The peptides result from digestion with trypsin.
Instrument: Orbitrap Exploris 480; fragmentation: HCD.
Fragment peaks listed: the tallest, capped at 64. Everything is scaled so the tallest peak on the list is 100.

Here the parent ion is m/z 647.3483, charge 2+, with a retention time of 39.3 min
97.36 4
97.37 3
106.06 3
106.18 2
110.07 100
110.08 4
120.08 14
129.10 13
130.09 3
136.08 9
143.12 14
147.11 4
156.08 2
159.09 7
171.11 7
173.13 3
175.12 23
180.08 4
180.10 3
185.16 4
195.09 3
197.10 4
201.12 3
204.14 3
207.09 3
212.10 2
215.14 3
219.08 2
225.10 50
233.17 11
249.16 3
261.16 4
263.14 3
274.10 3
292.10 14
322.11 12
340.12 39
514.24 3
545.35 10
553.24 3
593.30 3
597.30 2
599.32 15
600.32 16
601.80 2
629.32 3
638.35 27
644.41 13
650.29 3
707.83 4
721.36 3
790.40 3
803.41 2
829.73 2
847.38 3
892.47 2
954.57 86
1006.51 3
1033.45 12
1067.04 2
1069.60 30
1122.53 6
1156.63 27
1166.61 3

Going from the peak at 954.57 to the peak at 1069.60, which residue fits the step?
The match is aspartate (D): gap 115.03, residue mass 115.03.

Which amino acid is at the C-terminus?
The residue is arginine (R).

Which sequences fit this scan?
HSDPNVVGTVLR
ID confidence: secure

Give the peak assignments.
175.12 = y(1), 545.35 = y(5), 644.41 = y(6), 954.57 = y(9), 1069.60 = y(10), 1156.63 = y(11), 225.10 = b(2), 340.12 = b(3), 650.29 = b(6), 207.09 = b(2)-H2O, 322.11 = b(3)-H2O, 197.10 = a(2), 638.35 = precursor-H2O++, 173.13 = internal TV-CO, 201.12 = internal TV, 212.10 = internal PN, 110.07 = Imm-H

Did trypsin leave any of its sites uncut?
Missed cleavages: none.